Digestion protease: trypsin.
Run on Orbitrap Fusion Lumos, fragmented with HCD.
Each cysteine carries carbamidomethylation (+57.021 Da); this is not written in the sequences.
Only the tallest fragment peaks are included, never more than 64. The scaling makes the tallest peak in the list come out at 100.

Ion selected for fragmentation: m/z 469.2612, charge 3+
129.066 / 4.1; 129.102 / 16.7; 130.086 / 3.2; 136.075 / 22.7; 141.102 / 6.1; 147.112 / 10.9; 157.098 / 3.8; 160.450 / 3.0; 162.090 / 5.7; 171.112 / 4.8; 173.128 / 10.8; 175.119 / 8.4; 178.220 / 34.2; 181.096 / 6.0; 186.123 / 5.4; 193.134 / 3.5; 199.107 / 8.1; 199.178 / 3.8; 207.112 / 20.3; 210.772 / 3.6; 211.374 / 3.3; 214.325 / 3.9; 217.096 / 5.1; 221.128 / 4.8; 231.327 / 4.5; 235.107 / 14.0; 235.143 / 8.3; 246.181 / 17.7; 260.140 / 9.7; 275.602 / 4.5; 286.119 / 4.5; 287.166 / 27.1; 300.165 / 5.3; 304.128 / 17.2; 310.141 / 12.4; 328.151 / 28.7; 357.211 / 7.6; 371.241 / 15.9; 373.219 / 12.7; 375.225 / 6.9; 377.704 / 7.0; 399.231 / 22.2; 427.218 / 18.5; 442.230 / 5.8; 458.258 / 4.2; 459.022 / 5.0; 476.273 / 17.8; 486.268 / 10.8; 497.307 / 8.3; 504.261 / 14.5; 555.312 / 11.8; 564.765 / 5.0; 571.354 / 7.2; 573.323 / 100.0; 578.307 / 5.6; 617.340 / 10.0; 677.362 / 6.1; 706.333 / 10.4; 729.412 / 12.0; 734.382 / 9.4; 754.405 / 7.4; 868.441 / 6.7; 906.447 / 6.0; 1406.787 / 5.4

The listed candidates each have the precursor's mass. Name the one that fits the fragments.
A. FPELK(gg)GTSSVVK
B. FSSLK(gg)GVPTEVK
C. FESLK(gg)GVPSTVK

The answer is B.

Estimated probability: 99%
Ions assigned:
y1-H2O	129.102
y1-NH3	130.086
y1	147.112
internal-GV	157.098
internal-PT-CO	171.112
internal-PT-H2O	181.096
internal-PT	199.107
a2	207.112
b2-H2O	217.096
b2	235.107
y2	246.181
y5++	287.166
internal-K(gg)G	300.165
b3-H2O	304.128
internal-PTE-H2O	310.141
internal-PTE	328.151
y3-H2O	357.211
y3	375.225
internal-VPTE	427.218
y4-H2O	458.258
y4	476.273
y5-H2O	555.312
y5	573.323
b5	677.362
y7	729.412
b6	734.382